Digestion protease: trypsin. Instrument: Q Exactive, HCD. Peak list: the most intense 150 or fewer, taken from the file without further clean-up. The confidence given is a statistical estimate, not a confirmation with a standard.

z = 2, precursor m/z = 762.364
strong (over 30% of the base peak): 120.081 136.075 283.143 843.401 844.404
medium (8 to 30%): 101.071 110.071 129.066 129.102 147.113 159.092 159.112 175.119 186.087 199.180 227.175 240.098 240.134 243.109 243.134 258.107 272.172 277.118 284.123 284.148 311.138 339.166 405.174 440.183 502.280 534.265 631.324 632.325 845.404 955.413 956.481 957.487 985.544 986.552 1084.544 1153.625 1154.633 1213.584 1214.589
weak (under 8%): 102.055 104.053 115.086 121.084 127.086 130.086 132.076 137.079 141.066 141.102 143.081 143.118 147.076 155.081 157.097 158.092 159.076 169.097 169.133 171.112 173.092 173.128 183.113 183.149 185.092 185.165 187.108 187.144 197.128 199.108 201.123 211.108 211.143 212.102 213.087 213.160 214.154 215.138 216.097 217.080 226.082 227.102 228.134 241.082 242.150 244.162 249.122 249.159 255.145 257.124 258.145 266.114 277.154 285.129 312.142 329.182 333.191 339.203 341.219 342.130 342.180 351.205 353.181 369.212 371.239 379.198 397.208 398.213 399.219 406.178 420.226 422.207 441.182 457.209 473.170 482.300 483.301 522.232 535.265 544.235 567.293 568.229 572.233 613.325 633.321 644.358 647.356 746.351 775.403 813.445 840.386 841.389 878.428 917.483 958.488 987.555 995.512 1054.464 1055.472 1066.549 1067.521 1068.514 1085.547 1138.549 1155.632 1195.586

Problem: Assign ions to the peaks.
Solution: [(175.119, "y1+"), (272.172, "y2+"), (371.239, "y3+"), (502.280, "y4+"), (631.324, "y5+"), (746.351, "y6+"), (843.401, "y7+"), (422.207, "y7++"), (956.481, "y8+"), (1084.544, "y9+"), (1213.584, "y10+"), (311.138, "b2+"), (440.183, "b3+"), (158.092, "y1-NH3+"), (255.145, "y2-NH3+"), (1067.521, "y9-NH3+"), (534.265, "y9-NH3++"), (1195.586, "y10-H2O+"), (283.143, "a2+"), (169.133, "VP-CO internal"), (183.149, "LP-CO internal"), (185.092, "PD-CO internal"), (197.128, "VP internal"), (211.143, "LP internal"), (213.087, "PD internal"), (214.154, "QL-CO internal"), (240.098, "EQ-H2O internal"), (242.150, "QL internal"), (249.122, "FE-CO internal"), (258.107, "EQ internal"), (277.118, "FE internal"), (339.203, "QLP internal"), (342.130, "PDE internal"), (405.174, "FEQ internal"), (457.209, "EMVP internal"), (473.170, "PDEM internal"), (101.071, "imm(Q)"), (102.055, "imm(E)"), (104.053, "imm(M)"), (120.081, "imm(F)"), (136.075, "imm(Y)"), (121.084, "imm(F) isotope"), (137.079, "imm(Y) isotope"), (284.148, "a2+ isotope"), (312.142, "b2+ isotope"), (406.178, "FEQ internal isotope"), (441.182, "b3+ isotope"), (632.325, "y5+ isotope"), (844.404, "y7+ isotope"), (845.404, "y7+ 2nd isotope"), (957.487, "y8+ isotope"), (958.488, "y8+ 2nd isotope"), (1085.547, "y9+ isotope"), (1214.589, "y10+ isotope")]

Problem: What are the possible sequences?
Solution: YFEQLPDEMVPR
Assignment confidence: confident, 99%

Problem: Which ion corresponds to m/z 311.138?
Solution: The identity of the m/z 311.138 peak is b2+: the first 2 residues (YF), charge 1+.

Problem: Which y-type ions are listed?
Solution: y1, y2, y3, y4, y5, y6, y7, y8, y9 and y10.

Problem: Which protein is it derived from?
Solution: Limpet, isoform P (Lmpt, M9PFX9), residues 118 to 129.